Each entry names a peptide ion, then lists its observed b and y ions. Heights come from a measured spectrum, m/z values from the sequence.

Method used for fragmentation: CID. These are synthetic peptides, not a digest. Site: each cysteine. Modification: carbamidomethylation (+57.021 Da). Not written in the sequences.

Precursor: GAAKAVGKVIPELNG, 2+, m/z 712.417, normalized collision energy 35
<peaks>
(200.103 | 1) b3+
(278.166 | 1) b7++
(303.166 | 4) y3+
(328.198 | 2) b4+
(342.214 | 1) b8++
(399.235 | 5) b5+
(432.209 | 1) y4+
(435.258 | 1) y8++
(448.290 | 1) b10++
(498.303 | 13) b6+
(513.303 | 3) y10++
(529.262 | 80) y5+
(555.325 | 4) b7+
(561.338 | 16) b12++
(612.869 | 6) y12++
(617.880 | 31) b13++
(642.346 | 10) y6+
(648.388 | 6) y13++
(674.901 | 45) b14++
(683.420 | 7) b8+
(741.414 | 1) y7+
(782.488 | 9) b9+
(869.509 | 3) y8+
(895.572 | 100) b10+
(926.531 | 14) y9+
(992.625 | 2) b11+
(1025.599 | 8) y10+
(1096.636 | 11) y11+
(1121.668 | 5) b12+
(1224.731 | 1) y12+
(1234.752 | 2) b13+
</peaks>

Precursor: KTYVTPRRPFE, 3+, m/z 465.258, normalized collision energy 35
<peaks>
(148.060 | 1) y1+
(197.110 | 1) b3++
(230.150 | 1) b2+
(274.645 | 1) y4++
(295.129 | 1) y2+
(297.168 | 1) b5++
(352.696 | 1) y5++
(392.182 | 1) y3+
(393.213 | 1) b3+
(401.222 | 1) y6++
(423.745 | 1) b7++
(451.746 | 1) y7++
(492.282 | 1) b4+
(501.280 | 3) y8++
(501.796 | 3) b8++
(548.283 | 1) y4+
(550.322 | 1) b9++
(582.812 | 21) y9++
(593.329 | 1) b5+
(633.336 | 100) y10++
(690.382 | 1) b6+
(704.384 | 1) y5+
(801.437 | 1) y6+
(846.483 | 1) b7+
(1002.584 | 1) b8+
</peaks>

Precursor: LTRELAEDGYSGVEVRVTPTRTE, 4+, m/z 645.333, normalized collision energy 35
<peaks>
(215.139 | 1) b2+
(249.108 | 1) y2+
(302.158 | 1) y5++
(307.187 | 1) b5++
(320.514 | 1) y8+++
(342.706 | 1) b6++
(352.682 | 1) y6++
(353.537 | 1) y9+++
(371.240 | 1) b3+
(402.217 | 1) y7++
(405.209 | 1) y3+
(407.227 | 3) b7++
(429.574 | 1) y11+++
(448.581 | 1) y12+++
(464.740 | 5) b8++
(477.591 | 4) y13+++
(480.267 | 1) y8++
(493.251 | 4) b9++
(500.283 | 1) b4+
(506.257 | 1) y4+
(529.801 | 8) y9++
(574.783 | 11) b10++
(589.295 | 3) y16+++
(592.636 | 4) b16+++
(594.323 | 8) y10++
(603.310 | 10) y5+
(613.367 | 3) b5+
(618.299 | 12) b11++
(632.310 | 3) y17+++
(659.341 | 6) b18+++
(672.367 | 30) y12++
(684.404 | 6) b6+
(691.692 | 1) b19+++
(693.683 | 1) y19+++
(696.344 | 3) b13++
(704.357 | 1) y6+
(715.884 | 100) y13++
(725.374 | 1) b20+++
(736.697 | 1) y20+++
(760.865 | 3) b14++
(777.408 | 1) b21+++
(788.731 | 3) y21+++
(797.415 | 17) y14++
(803.426 | 1) y7+
(810.399 | 1) b15++
(813.446 | 5) b7+
(822.414 | 1) y22+++
(825.926 | 16) y15++
(883.439 | 14) y16++
(888.450 | 1) b16++
(928.473 | 3) b8+
(937.984 | 3) b17++
(947.961 | 1) y17++
(959.527 | 1) y8+
(983.479 | 1) y18++
(985.495 | 5) b9+
(988.508 | 1) b18++
(1087.558 | 1) b20++
(1104.543 | 1) y20++
(1148.558 | 2) b10+
(1165.609 | 1) b21++
(1235.590 | 1) b11+
(1292.612 | 1) b12+
</peaks>

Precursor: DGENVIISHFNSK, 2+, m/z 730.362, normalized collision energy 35
<peaks>
(234.145 | 2) y2+
(302.098 | 3) b3+
(348.188 | 6) y3+
(360.177 | 1) y6++
(416.141 | 11) b4+
(473.261 | 2) y8++
(483.238 | 1) b9++
(495.256 | 15) y4+
(515.210 | 37) b5+
(522.795 | 2) y9++
(579.817 | 17) y10++
(628.294 | 16) b6+
(632.315 | 19) y5+
(644.338 | 5) y11++
(657.310 | 2) b12++
(672.849 | 52) y12++
(719.347 | 60) y6+
(741.378 | 4) b7+
(828.410 | 3) b8+
(832.431 | 80) y7+
(945.515 | 100) y8+
(965.469 | 6) b9+
(1044.584 | 13) y9+
(1112.537 | 6) b10+
(1158.627 | 4) y10+
(1226.580 | 6) b11+
(1287.669 | 1) y11+
(1313.612 | 4) b12+
</peaks>

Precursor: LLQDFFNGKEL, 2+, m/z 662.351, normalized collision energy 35
<peaks>
(227.175 | 14) b2+
(261.145 | 6) y2+
(354.190 | 1) y6++
(355.234 | 11) b3+
(389.239 | 6) y3+
(446.261 | 27) y4+
(470.261 | 14) b4+
(485.237 | 1) y8++
(532.282 | 7) b9++
(549.267 | 55) y9++
(560.304 | 32) y5+
(596.803 | 100) b10++
(605.809 | 14) y10++
(617.329 | 18) b5+
(707.372 | 37) y6+
(764.398 | 19) b6+
(854.441 | 25) y7+
(878.441 | 14) b7+
(935.462 | 5) b8+
(969.468 | 41) y8+
(1063.557 | 34) b9+
(1097.526 | 39) y9+
(1192.600 | 14) b10+
(1210.610 | 3) y10+
</peaks>

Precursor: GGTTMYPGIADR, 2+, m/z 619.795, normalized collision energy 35
<peaks>
(175.119 | 1) y1+
(216.098 | 1) b3+
(290.146 | 2) y2+
(314.674 | 1) y6++
(317.146 | 2) b4+
(361.183 | 14) y3+
(396.206 | 2) y7++
(448.186 | 14) b5+
(461.726 | 1) y8++
(474.267 | 1) y4+
(512.250 | 7) y9++
(531.289 | 6) y5+
(562.774 | 32) y10++
(591.285 | 1) y11++
(611.249 | 3) b6+
(628.341 | 100) y6+
(708.302 | 2) b7+
(765.324 | 1) b8+
(791.405 | 77) y7+
(878.408 | 9) b9+
(922.445 | 18) y8+
(949.445 | 2) b10+
(1023.493 | 3) y9+
(1064.472 | 2) b11+
(1124.541 | 1) y10+
</peaks>

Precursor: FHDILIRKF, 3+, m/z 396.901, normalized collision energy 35
<peaks>
(143.071 | 1) b2++
(166.086 | 8) y1+
(200.584 | 1) b3++
(225.645 | 1) y3++
(257.126 | 5) b4++
(282.187 | 4) y4++
(285.135 | 35) b2+
(294.181 | 2) y2+
(313.668 | 1) b5++
(338.729 | 8) y5++
(370.211 | 1) b6++
(395.271 | 1) y6++
(400.162 | 3) b3+
(448.261 | 10) b7++
(450.282 | 8) y3+
(452.784 | 50) y7++
(512.309 | 16) b8++
(513.246 | 16) b4+
(521.314 | 100) y8++
(563.366 | 22) y4+
(626.330 | 4) b5+
(676.450 | 8) y5+
(739.414 | 3) b6+
(789.535 | 2) y6+
(895.515 | 1) b7+
(904.561 | 1) y7+
</peaks>

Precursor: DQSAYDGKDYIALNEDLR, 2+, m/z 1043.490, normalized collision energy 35
<peaks>
(331.125 | 2) b3+
(402.162 | 2) b4+
(403.230 | 5) y3+
(532.273 | 5) y4+
(565.225 | 5) b5+
(611.309 | 1) y10++
(628.775 | 1) b11++
(646.315 | 34) y5+
(664.294 | 1) b12++
(675.357 | 1) y11++
(680.252 | 8) b6+
(703.867 | 13) y12++
(737.274 | 3) b7+
(759.400 | 36) y6+
(761.381 | 6) y13++
(830.437 | 100) y7+
(842.912 | 19) y14++
(865.369 | 8) b8+
(878.431 | 17) y15++
(921.947 | 38) y16++
(943.521 | 38) y8+
(956.434 | 2) b17++
(980.396 | 33) b9+
(985.976 | 90) y17++
(1106.584 | 67) y9+
(1143.459 | 13) b10+
(1221.611 | 75) y10+
(1256.543 | 21) b11+
(1327.580 | 8) b12+
(1349.706 | 8) y11+
(1406.727 | 95) y12+
(1440.664 | 14) b13+
(1521.754 | 32) y13+
(1554.707 | 4) b14+
(1683.750 | 6) b15+
(1684.818 | 17) y14+
(1755.855 | 3) y15+
(1798.777 | 38) b16+
(1842.887 | 3) y16+
(1911.861 | 4) b17+
</peaks>

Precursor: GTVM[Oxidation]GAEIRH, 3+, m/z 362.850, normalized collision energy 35
<peaks>
(156.077 | 5) y1+
(159.076 | 10) b2+
(213.135 | 15) y3++
(258.145 | 2) b3+
(277.656 | 2) y4++
(312.178 | 2) y2+
(313.174 | 1) y5++
(341.685 | 15) y6++
(405.180 | 2) b4+
(415.203 | 32) y7++
(425.262 | 5) y3+
(462.202 | 1) b5+
(464.737 | 100) y8++
(515.261 | 3) y9++
(533.239 | 1) b6+
(554.305 | 4) y4+
(625.342 | 1) y5+
(662.281 | 1) b7+
(682.363 | 2) y6+
(775.365 | 1) b8+
</peaks>

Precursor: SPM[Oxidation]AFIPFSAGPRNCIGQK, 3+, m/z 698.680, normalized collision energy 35
<peaks>
(223.142 | 1) y4++
(275.171 | 1) y2+
(303.157 | 1) y5++
(332.127 | 3) b3+
(332.193 | 3) y3+
(360.179 | 1) y6++
(403.165 | 7) b4+
(438.229 | 1) y7++
(445.277 | 1) y4+
(515.267 | 3) y9++
(550.233 | 11) b5+
(594.301 | 5) y11++
(605.308 | 2) y5+
(663.317 | 23) b6+
(667.835 | 7) y12++
(688.345 | 8) b13++
(716.362 | 100) y13++
(719.350 | 1) y6+
(745.366 | 2) b14++
(772.904 | 58) y14++
(846.438 | 78) y15++
(875.452 | 1) y7+
(881.956 | 67) y16++
(907.438 | 2) b8+
(910.435 | 3) b17++
(955.474 | 34) y17++
(972.504 | 1) y8+
(974.464 | 3) b18++
(994.470 | 1) b9+
(1004.001 | 1) y18++
(1029.526 | 1) y9+
(1065.507 | 1) b10+
(1100.563 | 1) y10+
(1122.529 | 1) b11+
(1187.595 | 1) y11+
(1219.582 | 1) b12+
(1334.663 | 1) y12+
(1375.683 | 1) b13+
(1431.716 | 1) y13+
(1489.726 | 1) b14+
</peaks>

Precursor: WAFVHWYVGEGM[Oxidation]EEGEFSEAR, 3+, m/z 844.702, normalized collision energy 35
<peaks>
(246.156 | 5) y2+
(258.124 | 2) b2+
(305.153 | 1) y5++
(321.163 | 1) b5++
(375.199 | 11) y3+
(398.185 | 1) y7++
(405.192 | 5) b3+
(414.203 | 1) b6++
(462.231 | 31) y4+
(495.735 | 5) b7++
(504.261 | 5) b4+
(527.228 | 2) y9++
(545.269 | 5) b8++
(600.745 | 9) y10++
(609.299 | 51) y5+
(629.256 | 24) y11++
(638.301 | 9) b10++
(641.319 | 11) b5+
(666.812 | 7) b11++
(693.778 | 7) y12++
(722.288 | 90) y13++
(738.342 | 27) y6+
(740.329 | 32) b12++
(771.822 | 40) y14++
(795.363 | 100) y7+
(804.851 | 24) b13++
(827.399 | 74) b6+
(853.354 | 4) y15++
(869.372 | 40) b14++
(897.883 | 9) b15++
(924.406 | 49) y8+
(946.394 | 18) y16++
(962.404 | 41) b16++
(990.462 | 27) b7+
(1014.923 | 10) y17++
(1035.938 | 14) b17++
(1053.448 | 40) y9+
(1064.458 | 11) y18++
(1079.454 | 17) b18++
(1089.531 | 69) b8+
(1137.992 | 12) y19++
(1143.975 | 9) b19++
(1146.552 | 13) b9+
(1173.510 | 6) y20++
(1179.494 | 12) b20++
(1200.484 | 5) y10+
(1257.505 | 16) y11+
(1275.595 | 24) b10+
(1332.616 | 8) b11+
(1386.548 | 2) y12+
(1443.569 | 6) y13+
(1479.651 | 4) b12+
(1542.638 | 3) y14+
(1608.694 | 1) b13+
(1705.701 | 1) y15+
(1737.737 | 1) b14+
(1794.758 | 1) b15+
(1923.801 | 1) b16+
</peaks>

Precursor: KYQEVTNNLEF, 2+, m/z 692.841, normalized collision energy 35
<peaks>
(292.166 | 2) b2+
(295.129 | 7) y2+
(375.195 | 1) b6++
(408.213 | 2) y3+
(420.224 | 5) b3+
(432.217 | 1) b7++
(489.238 | 6) b8++
(522.256 | 4) y4+
(545.780 | 23) b9++
(549.267 | 9) b4+
(610.301 | 100) b10++
(636.299 | 6) y5+
(648.335 | 63) b5+
(737.346 | 28) y6+
(749.383 | 14) b6+
(836.415 | 4) y7+
(863.426 | 6) b7+
(965.457 | 4) y8+
(977.469 | 11) b8+
(1090.553 | 37) b9+
(1093.516 | 2) y9+
(1219.595 | 12) b10+
(1256.579 | 1) y10+
</peaks>

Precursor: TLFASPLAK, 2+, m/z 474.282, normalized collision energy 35
<peaks>
(147.113 | 1) y1+
(215.139 | 28) b2+
(218.150 | 1) y2+
(258.163 | 1) y5++
(331.234 | 1) y3+
(362.207 | 7) b3+
(367.216 | 9) y7++
(423.758 | 1) y8++
(428.287 | 2) y4+
(433.245 | 4) b4+
(515.319 | 6) y5+
(520.277 | 1) b5+
(586.356 | 15) y6+
(617.329 | 1) b6+
(730.413 | 1) b7+
(733.424 | 100) y7+
(801.451 | 1) b8+
(846.508 | 1) y8+
</peaks>